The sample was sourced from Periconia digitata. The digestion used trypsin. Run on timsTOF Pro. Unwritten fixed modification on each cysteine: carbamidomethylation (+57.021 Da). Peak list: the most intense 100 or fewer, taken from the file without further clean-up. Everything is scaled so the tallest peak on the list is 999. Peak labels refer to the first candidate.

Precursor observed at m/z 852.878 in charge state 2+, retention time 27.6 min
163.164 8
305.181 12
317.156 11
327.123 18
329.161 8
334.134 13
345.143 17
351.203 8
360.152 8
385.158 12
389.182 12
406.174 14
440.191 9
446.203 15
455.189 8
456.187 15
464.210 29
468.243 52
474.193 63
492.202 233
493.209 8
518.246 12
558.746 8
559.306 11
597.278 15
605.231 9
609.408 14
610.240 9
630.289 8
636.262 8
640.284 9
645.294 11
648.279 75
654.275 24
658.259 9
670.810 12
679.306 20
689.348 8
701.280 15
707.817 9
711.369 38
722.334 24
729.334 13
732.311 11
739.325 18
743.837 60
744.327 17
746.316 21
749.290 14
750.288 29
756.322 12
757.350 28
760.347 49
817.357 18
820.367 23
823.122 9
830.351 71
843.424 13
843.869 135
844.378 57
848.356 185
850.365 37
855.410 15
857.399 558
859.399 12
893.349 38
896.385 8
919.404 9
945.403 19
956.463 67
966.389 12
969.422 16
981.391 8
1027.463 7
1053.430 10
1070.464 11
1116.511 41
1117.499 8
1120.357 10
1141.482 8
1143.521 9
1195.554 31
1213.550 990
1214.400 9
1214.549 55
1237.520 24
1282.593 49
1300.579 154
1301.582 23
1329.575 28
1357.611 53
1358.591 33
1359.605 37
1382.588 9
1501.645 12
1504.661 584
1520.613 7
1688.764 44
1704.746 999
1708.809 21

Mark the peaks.
y3 305.181
y4 468.243
y5 597.278
y6 760.347
y7 857.399
y8 956.463
y9 1116.511
y9^2 558.746
y10 1213.550
y11 1300.579
y12 1357.611
y12^2 679.306
y13 1504.661
y14^2 817.357
b5 492.202
b7 749.290
b8 848.356
b9 945.403
b11 1237.520
b13 1501.645
y10-H2O 1195.554
y13-H2O^2 743.837
y13-NH3^2 744.327
b5-H2O 474.193
b8-H2O 830.351
b12-H2O 1382.588
a5 464.210
a8 820.367
precursor-H2O^2 843.869
precursor 1704.746
FGSP internal 389.182
PYEYT internal 654.275
PCVPYE internal 746.316
b5 M+1 493.209
precursor-H2O^2 M+1 844.378
y10 M+1 1214.549
y11 M+1 1301.582

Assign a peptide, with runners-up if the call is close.
AEFGSPCVPYEYTGK
Est. probability: 0.99

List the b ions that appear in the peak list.
b5, b7, b8, b9, b11 and b13.